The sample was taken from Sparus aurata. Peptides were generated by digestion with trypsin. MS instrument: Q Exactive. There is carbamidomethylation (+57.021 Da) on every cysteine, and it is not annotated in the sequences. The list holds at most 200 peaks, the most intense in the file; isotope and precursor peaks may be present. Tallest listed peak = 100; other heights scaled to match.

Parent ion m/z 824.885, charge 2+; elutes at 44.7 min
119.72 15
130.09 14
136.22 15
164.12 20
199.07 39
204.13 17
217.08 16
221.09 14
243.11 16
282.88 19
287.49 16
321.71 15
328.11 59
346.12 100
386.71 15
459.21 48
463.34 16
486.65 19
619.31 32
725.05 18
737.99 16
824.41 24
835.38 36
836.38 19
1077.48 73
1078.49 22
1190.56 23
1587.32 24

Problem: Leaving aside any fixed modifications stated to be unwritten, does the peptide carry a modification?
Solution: None to report.

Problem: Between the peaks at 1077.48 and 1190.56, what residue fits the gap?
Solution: The gap amounts to 113.08; the matching residue is leucine or isoleucine (L/I) at residue mass 113.08.

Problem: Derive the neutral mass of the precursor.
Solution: First m/z − 1.00728, then × 2: 1647.755 Da.

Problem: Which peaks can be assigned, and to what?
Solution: 204.13 (y2); 619.31 (y6); 835.38 (y8); 1077.48 (y10); 1190.56 (y11); 217.08 (b2); 346.12 (b3); 459.21 (b4); 130.09 (y1-NH3); 199.07 (b2-H2O); 328.11 (b3-H2O); 243.11 (internal NQ); 836.38 (y8+i); 1078.49 (y10+i)

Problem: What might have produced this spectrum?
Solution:
#1 DTELINQSESNDVGK [firm]

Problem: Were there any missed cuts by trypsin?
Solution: It has none.

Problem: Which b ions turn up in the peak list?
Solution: b2, b3 and b4.

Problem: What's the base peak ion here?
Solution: Ion: b3. m/z: 346.12. Corresponds to the first 3 residues (DTE), charge 1+.

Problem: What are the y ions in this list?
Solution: y2, y6, y8, y10 and y11.